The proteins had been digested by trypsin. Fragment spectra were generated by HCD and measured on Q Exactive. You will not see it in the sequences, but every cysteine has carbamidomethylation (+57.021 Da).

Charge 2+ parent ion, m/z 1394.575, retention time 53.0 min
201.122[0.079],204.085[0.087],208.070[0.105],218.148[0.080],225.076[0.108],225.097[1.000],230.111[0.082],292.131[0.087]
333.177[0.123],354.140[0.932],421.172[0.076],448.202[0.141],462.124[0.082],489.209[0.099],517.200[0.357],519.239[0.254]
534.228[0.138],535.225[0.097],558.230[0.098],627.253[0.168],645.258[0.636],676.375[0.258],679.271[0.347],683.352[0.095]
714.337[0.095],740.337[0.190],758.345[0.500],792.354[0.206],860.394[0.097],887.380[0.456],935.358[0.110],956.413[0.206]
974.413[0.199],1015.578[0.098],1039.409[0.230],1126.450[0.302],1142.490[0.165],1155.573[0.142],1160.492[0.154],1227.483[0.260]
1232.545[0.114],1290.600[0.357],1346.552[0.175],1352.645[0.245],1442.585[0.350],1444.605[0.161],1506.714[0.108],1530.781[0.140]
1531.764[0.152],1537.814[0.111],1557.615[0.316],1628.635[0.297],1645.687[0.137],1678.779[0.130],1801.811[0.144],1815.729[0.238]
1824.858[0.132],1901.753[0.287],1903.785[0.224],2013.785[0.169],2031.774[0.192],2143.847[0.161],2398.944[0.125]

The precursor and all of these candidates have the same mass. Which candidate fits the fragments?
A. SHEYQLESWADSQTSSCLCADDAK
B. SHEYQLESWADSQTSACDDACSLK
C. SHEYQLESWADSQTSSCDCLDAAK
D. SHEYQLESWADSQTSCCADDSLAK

A, namely SHEYQLESWADSQTSSCLCADDAK. Totals of matched b and y ions: 22 for A, 16 for B, 18 for C and 17 for D.

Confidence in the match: 0.99
Marked peaks:
- 201.122: y2-NH3+
- 218.148: y2+
- 225.097: b2+
- 230.111: internal QT
- 333.177: y3+
- 354.140: b3+
- 421.172: internal EYQ
- 448.202: y4+
- 462.124: internal CADD
- 489.209: a4+
- 517.200: b4+
- 519.239: y5+
- 558.230: internal HEYQ
- 627.253: b5-H2O+
- 645.258: b5+
- 679.271: y6+
- 740.337: b6-H2O+
- 758.345: b6+
- 792.354: y7+
- 887.380: b7+
- 935.358: y8-NH3+
- 956.413: b8-H2O+
- 974.413: b8+
- 1039.409: y9+
- 1126.450: y10+
- 1142.490: b9-H2O+
- 1160.492: b9+
- 1227.483: y11+
- 1346.552: b11+
- 1442.585: y13+
- 1557.615: y14+
- 1628.635: y15+
- 1645.687: b14-NH3+
- 1901.753: y17+
- 2013.785: y18-NH3+
- 2143.847: y19+